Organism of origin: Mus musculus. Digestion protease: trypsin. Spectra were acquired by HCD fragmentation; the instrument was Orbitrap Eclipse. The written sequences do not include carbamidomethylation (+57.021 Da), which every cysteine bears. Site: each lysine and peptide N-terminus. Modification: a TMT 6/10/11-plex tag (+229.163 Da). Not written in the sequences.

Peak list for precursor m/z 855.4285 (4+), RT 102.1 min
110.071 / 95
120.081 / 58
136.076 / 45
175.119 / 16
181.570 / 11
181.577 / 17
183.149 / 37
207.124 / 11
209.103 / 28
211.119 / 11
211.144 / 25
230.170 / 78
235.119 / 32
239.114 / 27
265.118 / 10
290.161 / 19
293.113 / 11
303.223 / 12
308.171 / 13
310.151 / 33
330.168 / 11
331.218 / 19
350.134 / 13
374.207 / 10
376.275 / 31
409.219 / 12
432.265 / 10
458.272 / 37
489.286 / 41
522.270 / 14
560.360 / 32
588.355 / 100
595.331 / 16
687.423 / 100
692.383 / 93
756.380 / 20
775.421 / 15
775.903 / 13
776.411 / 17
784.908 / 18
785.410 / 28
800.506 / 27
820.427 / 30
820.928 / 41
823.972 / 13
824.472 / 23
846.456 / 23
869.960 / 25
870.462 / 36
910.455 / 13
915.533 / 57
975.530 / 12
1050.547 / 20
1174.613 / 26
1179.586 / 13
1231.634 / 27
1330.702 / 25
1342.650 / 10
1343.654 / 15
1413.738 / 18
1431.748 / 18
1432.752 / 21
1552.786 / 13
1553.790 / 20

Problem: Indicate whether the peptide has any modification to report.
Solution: Yes. On the peptide: oxidation on M24 and oxidation on M29.

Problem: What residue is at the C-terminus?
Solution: Arginine, R.

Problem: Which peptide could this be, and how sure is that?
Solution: TTGVVLDSGDGVTHAVPIYEGFAM[+15.9949]PHSIM[+15.9949]R
Confidence: 99%

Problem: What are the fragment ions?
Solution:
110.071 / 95 imm. H
120.081 / 58 imm. F
136.076 / 45 imm. Y
175.119 / 16 y1
181.570 / 11 ?
181.577 / 17 ?
183.149 / 37 int. PI-CO
207.124 / 11 int. PH-CO
209.103 / 28 int. HA
211.119 / 11 int. TH-CO
211.144 / 25 int. PI
230.170 / 78 whole tag
235.119 / 32 int. PH
239.114 / 27 int. TH
265.118 / 10 int. YE-CO
290.161 / 19 ?
293.113 / 11 int. YE
303.223 / 12 a1
308.171 / 13 int. HAV
310.151 / 33 int. THA
330.168 / 11 y5(2+)
331.218 / 19 b1
350.134 / 13 int. YEG
374.207 / 10 int. PIY
376.275 / 31 ?
409.219 / 12 int. VTHA
432.265 / 10 b2
458.272 / 37 y4-CH4SO
489.286 / 41 b3
522.270 / 14 y4
560.360 / 32 a4
588.355 / 100 b4
595.331 / 16 y5-CH4SO
687.423 / 100 b5
692.383 / 93 y6-CH4SO
756.380 / 20 y6
775.421 / 15 ?
775.903 / 13 b14-H2O(2+)
776.411 / 17 b14-H2O(2+) M+1
784.908 / 18 b14(2+)
785.410 / 28 b14(2+) M+1
800.506 / 27 b6
820.427 / 30 b15(2+)
820.928 / 41 b15(2+) M+1
823.972 / 13 ?
824.472 / 23 ?
846.456 / 23 ?
869.960 / 25 b16(2+)
870.462 / 36 b16(2+) M+1
910.455 / 13 y8-CH4SO
915.533 / 57 b7
975.530 / 12 ?
1050.547 / 20 ?
1174.613 / 26 b10
1179.586 / 13 ?
1231.634 / 27 b11
1330.702 / 25 b12
1342.650 / 10 ?
1343.654 / 15 ?
1413.738 / 18 b13-H2O
1431.748 / 18 b13
1432.752 / 21 b13 M+1
1552.786 / 13 ?
1553.790 / 20 ?

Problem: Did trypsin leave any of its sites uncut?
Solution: Zero missed sites.

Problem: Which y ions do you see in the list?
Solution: y1, y4, y5 and y6.